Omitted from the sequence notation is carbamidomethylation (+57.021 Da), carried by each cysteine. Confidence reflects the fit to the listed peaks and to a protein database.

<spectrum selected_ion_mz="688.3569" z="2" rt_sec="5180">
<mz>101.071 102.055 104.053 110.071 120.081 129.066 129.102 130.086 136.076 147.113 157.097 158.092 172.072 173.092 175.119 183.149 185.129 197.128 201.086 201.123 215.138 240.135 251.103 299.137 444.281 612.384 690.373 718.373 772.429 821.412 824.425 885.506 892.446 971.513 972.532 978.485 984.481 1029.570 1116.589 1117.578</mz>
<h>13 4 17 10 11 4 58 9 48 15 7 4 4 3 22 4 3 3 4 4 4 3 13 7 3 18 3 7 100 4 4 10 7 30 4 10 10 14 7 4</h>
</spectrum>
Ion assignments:
ion	m/z
a2+	101.071
M immonium	104.053
b2+	129.066
y1-NH3+	158.092
y1+	175.119
y8+	772.429
y9+	885.506
y10+	972.532
y11+	1029.570
y12+	1116.589
Rank 1: AGMSGSLPGGSVISR [99%]
Precursor mass error: +4.9 ppm; Share of listed intensity explained: 38%; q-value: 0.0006; Protein match: Diacylglycerol kinase delta (Dgkd, E9PUQ8); Protein positions: 728-742; Organism: Mus musculus; Residues whose order the peaks leave open: A1-G2, P8-S14

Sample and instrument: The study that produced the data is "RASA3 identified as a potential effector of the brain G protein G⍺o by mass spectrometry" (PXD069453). In terms of species, the sample is from Mus musculus. Sample details: material: whole brain lysate immunoprecipitate; treatment: anti-Gαo IP, GDP; dose: 100 µM nucleotide; extract: gel plug in-gel tryptic digest. Proteolytic enzyme: trypsin. What were the spectra measured on? Q Exactive Plus.